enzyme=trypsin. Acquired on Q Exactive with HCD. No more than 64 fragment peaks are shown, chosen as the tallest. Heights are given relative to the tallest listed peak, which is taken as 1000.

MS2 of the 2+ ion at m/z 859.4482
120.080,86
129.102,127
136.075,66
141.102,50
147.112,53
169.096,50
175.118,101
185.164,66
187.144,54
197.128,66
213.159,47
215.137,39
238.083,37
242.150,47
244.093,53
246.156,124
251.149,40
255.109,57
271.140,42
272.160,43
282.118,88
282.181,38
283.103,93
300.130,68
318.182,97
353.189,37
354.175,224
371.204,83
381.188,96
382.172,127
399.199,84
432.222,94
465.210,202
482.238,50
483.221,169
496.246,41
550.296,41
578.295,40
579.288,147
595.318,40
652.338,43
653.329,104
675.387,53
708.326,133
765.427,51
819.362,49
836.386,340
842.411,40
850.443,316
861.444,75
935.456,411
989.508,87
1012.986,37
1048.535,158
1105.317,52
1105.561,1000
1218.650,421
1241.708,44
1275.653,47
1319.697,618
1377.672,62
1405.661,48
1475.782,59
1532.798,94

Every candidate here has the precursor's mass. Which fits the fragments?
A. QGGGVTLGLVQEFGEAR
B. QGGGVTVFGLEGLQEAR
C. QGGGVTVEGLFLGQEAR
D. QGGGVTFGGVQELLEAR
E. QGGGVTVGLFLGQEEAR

QGGGVTLGLVQEFGEAR (A). The number of matched b and y ions is 15 for A, 8 for B, 8 for C, 8 for D and 8 for E.

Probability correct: 99%
Fragment matches:
y10: 1105.561
y12: 1319.697
y11: 1218.650
y8: 935.456
y7: 836.386
parent-H2O++: 850.443
b6-NH3: 483.221
y9: 1048.535
y5: 579.288
y6: 708.326
b5-NH3: 382.172
y2: 246.156
b8-NH3: 653.329
y1: 175.118
b5-H2O: 381.188
y4: 432.222
y15: 1532.798
b4-NH3: 283.103
b4-H2O: 282.118
Imm-F: 120.080
b5: 399.199
a5: 371.204
b4: 300.130
internal-TL-H2O: 197.128
internal-LV-CO: 185.164
y14: 1475.782
internal-TL-CO: 187.144
b9-H2O: 765.427
b6-H2O: 482.238
y7-NH3: 819.362
internal-LV: 213.159
b8-H2O: 652.338
internal-TLG: 272.160
internal-GGGV: 271.140
b7-H2O: 595.318
internal-TL: 215.137